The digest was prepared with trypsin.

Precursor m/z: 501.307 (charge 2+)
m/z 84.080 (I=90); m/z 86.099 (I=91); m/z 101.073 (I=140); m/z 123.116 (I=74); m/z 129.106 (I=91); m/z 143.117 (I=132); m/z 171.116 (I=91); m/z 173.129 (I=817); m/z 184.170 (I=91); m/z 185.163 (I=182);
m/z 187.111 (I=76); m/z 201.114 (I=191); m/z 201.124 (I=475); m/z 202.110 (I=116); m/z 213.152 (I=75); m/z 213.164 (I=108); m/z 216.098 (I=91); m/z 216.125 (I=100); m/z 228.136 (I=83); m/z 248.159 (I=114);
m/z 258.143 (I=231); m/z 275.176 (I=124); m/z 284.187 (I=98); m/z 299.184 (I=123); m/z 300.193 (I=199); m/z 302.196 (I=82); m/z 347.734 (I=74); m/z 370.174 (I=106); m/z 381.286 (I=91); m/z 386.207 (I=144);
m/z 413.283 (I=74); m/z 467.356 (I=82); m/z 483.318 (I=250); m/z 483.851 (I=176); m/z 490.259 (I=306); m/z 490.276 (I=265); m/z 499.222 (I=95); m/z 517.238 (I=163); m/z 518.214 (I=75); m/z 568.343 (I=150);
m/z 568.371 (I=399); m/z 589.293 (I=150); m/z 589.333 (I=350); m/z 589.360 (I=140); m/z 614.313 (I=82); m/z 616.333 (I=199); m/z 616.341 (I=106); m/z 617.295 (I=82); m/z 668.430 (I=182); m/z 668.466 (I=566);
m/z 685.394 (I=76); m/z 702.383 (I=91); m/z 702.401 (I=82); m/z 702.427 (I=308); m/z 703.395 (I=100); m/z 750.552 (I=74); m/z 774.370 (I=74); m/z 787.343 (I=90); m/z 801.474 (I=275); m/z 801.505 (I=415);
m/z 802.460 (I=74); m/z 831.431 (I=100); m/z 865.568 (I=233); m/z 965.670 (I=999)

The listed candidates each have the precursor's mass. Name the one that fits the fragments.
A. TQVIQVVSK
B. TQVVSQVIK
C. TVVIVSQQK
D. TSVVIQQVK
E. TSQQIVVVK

The answer is TVVIVSQQK, option C. A count of matched b and y ions gives 0 for A, 0 for B, 8 for C, 0 for D and 0 for E.

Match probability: 99%
Labelled peaks:
84.080  Imm-K-NH3
86.099  Imm-L/I
101.073  Imm-Q
129.106  y(1)-H2O
173.129  a(2)
201.124  b(2)
258.143  y(2)-NH3
275.176  y(2)
300.193  b(3)
386.207  y(3)-NH3
413.283  b(4)
490.259  y(4)
589.333  y(5)
685.394  y(6)-NH3
702.427  y(6)
801.474  y(7)